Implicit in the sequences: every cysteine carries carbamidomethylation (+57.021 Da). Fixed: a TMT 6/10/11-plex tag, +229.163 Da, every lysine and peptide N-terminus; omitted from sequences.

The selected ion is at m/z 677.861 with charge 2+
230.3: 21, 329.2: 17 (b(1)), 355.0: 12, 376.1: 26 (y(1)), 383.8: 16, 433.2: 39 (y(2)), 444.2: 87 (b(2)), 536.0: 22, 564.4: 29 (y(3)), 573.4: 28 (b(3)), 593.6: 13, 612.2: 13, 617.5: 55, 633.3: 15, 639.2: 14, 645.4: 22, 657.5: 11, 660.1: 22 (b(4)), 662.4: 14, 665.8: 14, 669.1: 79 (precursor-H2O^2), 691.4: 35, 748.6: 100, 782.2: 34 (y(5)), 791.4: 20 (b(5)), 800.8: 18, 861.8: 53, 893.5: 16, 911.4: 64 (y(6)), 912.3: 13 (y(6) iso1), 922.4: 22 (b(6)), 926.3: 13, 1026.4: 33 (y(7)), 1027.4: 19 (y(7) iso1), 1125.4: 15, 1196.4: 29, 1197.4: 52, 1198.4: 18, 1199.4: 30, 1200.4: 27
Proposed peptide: VDESMMGK
Confidence: 0.99
Modified residues: only the fixed ones | Calculated mass: 1353.7038 Da | Bond coverage: 7 of 7 | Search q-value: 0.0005 | Measured neutral mass: 1353.707 Da

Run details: Species in the dataset: Homo sapiens and Mus musculus. Experimental condition: material: hippocampus; tmt channels: Ubqln2 knockout and wild type littermates mixed; method: TMT10-plex SPS-MS3, Orbitrap Fusion; fraction: 4. The enzyme used for digestion was trypsin. Acquired with CID fragmentation. The fragment scans are low resolution (about ±0.5 m/z).